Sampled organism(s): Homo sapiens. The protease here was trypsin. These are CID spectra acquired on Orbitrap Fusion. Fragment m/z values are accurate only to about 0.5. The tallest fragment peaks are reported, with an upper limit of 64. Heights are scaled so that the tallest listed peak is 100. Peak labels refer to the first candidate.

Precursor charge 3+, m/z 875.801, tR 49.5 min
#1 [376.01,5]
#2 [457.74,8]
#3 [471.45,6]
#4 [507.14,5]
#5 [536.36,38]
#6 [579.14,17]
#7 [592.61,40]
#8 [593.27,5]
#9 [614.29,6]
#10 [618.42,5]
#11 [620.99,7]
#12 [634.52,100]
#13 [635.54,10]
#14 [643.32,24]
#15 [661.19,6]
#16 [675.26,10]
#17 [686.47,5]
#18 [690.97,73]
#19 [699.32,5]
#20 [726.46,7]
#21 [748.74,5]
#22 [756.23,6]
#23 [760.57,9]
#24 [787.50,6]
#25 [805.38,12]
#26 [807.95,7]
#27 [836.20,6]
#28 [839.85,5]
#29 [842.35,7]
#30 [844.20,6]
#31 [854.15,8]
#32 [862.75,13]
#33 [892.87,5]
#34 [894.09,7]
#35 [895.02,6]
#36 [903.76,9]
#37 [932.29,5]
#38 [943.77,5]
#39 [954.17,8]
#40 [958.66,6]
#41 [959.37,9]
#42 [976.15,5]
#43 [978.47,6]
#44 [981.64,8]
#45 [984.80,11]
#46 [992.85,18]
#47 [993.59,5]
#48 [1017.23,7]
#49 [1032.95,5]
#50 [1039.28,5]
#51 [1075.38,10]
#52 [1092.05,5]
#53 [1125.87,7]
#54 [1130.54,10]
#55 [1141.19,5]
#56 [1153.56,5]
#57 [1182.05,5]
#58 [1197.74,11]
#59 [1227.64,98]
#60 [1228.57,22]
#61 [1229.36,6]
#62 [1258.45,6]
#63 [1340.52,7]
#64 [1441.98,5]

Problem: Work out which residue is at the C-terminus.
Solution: Arginine, i.e. R.

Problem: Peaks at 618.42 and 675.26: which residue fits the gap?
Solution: For a gap of 56.84, the match is glycine (G), with residue mass 57.02.

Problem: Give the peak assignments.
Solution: b8++ 536.36, b9++ 592.61, y11++ 614.29, y5 618.42, b10-H2O++ 634.52, b10++ 643.32, y6 675.26, b11-H2O++ 690.97, b6 or b13++ 805.38, y15++ 842.35, b14++ 862.75, b16++ 976.15, b18-H2O++ 1075.38, y10 1130.54, b19++ 1141.19, b20++ 1197.74, y11 1227.64, y11 isotope 1228.57

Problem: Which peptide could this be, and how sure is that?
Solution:
- (tmt)-SAQTTSHELTIPNDLIGC(cam)IIGR - secure, 99%